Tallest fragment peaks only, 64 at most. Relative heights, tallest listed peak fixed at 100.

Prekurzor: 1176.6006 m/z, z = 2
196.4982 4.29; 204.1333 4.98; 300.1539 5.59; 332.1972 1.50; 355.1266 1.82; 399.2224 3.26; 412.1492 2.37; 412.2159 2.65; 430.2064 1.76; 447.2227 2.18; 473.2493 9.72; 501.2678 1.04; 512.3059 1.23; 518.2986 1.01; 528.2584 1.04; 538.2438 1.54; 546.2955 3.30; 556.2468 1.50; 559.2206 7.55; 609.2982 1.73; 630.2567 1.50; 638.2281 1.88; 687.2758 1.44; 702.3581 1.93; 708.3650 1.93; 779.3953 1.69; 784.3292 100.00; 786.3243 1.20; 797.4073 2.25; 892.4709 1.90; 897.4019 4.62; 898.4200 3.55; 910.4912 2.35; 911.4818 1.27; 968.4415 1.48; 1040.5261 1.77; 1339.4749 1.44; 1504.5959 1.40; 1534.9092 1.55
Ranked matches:
* VLDALFPSVQGGTVAIPGAFGC[Trioxidation]GK [0.40]
Interpreted peaks: 204.1333 y2; 300.1539 internal LDA; 332.1972 internal ALF; 355.1266 y3; 399.2224 b4; 412.1492 y4; 412.2159 internal PSVQ; 430.2064 internal PGAFG; 447.2227 internal DALF; 512.3059 b5; 559.2206 y5; 630.2567 y6; 687.2758 y7; 784.3292 y8; 897.4019 y9; 968.4415 y10

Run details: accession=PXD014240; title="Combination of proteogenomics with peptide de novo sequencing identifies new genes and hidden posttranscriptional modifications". Material from Sordaria macrospora was analysed. Sample details: strain: R19027 (wild type); genotype: wild type; genome: PRJNA391581; material: mycelium; time: 7 days; medium: BMM liquid medium; method: trypsin digestion, pH 8. For digestion, trypsin was used.